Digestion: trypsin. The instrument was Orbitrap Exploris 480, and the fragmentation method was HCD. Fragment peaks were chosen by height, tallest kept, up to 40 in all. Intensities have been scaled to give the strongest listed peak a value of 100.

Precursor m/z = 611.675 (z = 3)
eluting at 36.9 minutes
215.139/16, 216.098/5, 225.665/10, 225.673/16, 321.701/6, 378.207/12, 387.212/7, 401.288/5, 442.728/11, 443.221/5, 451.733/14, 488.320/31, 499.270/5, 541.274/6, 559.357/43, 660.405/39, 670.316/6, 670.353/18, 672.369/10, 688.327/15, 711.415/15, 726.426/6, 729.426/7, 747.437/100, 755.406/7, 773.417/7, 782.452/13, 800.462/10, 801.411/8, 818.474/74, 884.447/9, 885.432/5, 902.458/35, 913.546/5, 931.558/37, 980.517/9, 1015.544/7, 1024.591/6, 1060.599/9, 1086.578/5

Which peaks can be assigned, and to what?
* 215.14 = b2
* 216.10 = internal SQ
* 321.70 = y6-H2O 2+
* 378.21 = b7-H2O 2+
* 387.21 = b7 2+
* 401.29 = y3
* 442.73 = b8-H2O 2+
* 443.22 = b8-NH3 2+
* 451.73 = b8 2+
* 488.32 = y4
* 499.27 = b9-H2O 2+
* 559.36 = y5
* 660.41 = y6
* 672.37 = b6
* 729.43 = y7-H2O
* 747.44 = y7
* 755.41 = b7-H2O
* 773.42 = b7
* 800.46 = y8-H2O
* 818.47 = y8
* 884.45 = b8-H2O
* 885.43 = b8-NH3
* 902.46 = b8
* 913.55 = y9-H2O
* 931.56 = y9
* 1015.54 = b9
* 1060.60 = y10
* 1086.58 = b10

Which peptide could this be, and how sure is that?
TLKSQNTELASTASLLR
Confidence: 0.99

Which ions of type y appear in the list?
y3, y4, y5, y6, y7, y8, y9 and y10.

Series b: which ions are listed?
b2, b6, b7, b8, b9 and b10.